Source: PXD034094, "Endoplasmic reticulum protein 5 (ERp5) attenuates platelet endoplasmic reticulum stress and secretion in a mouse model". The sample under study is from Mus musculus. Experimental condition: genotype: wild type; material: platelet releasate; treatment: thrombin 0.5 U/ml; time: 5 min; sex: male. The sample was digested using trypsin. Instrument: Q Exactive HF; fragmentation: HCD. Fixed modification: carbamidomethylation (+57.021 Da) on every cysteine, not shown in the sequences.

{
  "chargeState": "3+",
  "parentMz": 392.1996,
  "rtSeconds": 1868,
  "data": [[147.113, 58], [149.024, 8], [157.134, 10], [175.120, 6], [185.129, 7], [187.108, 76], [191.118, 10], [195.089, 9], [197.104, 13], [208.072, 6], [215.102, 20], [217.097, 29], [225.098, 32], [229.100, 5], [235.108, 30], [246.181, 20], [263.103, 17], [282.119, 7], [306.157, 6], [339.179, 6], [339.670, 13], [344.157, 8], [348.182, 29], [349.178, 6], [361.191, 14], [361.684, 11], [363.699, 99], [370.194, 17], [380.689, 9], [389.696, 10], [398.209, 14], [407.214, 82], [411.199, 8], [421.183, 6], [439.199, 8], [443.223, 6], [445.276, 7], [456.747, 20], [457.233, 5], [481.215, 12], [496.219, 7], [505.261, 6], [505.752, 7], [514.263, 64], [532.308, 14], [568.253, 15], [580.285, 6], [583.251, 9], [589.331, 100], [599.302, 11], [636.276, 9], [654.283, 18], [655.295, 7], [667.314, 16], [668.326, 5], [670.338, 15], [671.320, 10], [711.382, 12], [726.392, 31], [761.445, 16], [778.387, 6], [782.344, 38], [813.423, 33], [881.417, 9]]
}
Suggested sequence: FDVSHGSAQVK
Assignment confidence: secure, 99%
Molecular formula: C51H79N15O17
Calculated mass: 1173.5778 Da
Mass error: -0.7 ppm
Backbone bonds with an ion: 9 of 10
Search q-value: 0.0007
Peak labels:
147.113 y1
187.108 internal VS
195.089 internal HG
197.104 internal SH-CO
215.102 internal DV
225.098 internal SH
235.108 a2
246.181 y2
263.103 b2
282.119 internal SHG
344.157 b3-H2O
363.699 y7 2+
398.209 y8-H2O 2+
407.214 y8 2+
445.276 y4
456.747 y9 2+
505.261 y10-H2O 2+
505.752 y10-NH3 2+
514.263 y10 2+
532.308 y5
568.253 b5-H2O
589.331 y6
726.392 y7
813.423 y8